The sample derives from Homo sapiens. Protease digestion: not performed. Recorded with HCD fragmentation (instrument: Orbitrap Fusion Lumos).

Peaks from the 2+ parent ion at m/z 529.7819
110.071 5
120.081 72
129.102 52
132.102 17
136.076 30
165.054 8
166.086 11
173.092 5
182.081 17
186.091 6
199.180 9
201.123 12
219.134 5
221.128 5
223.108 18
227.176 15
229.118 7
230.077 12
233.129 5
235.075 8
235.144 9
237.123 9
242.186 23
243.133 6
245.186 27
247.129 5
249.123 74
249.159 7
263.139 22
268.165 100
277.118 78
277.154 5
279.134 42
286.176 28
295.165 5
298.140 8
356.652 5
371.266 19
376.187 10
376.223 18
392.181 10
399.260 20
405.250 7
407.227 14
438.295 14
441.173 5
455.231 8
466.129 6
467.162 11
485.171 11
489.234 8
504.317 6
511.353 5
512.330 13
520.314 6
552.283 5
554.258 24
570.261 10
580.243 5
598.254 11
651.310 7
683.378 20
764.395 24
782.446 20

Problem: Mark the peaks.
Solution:
182.081: y1+ +Y
279.134: y2+ +P
407.227: y3+ +K
520.314: y4+ +L
683.378: y5+ +Y
782.446: y6+ +V
277.118: b2+ +FE
376.187: b3+ +V
249.123: a2+
376.223: VYL internal
392.181: EVY internal
405.250: YLK internal
504.317: VYLK internal
120.081: F immonium
136.076: Y immonium

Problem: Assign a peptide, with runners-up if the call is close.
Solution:
1. FEVYLKPY (confident)

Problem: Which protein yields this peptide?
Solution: Transitional endoplasmic reticulum ATPase (VCP, P55072), residues 131 to 138.

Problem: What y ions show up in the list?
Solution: y1, y2, y3, y4, y5 and y6.

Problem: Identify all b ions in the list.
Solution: b2 and b3.

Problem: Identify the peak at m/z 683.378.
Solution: The ion y5+ gives the peak at m/z 683.378; it corresponds to the last 5 residues (YLKPY), charge 1+.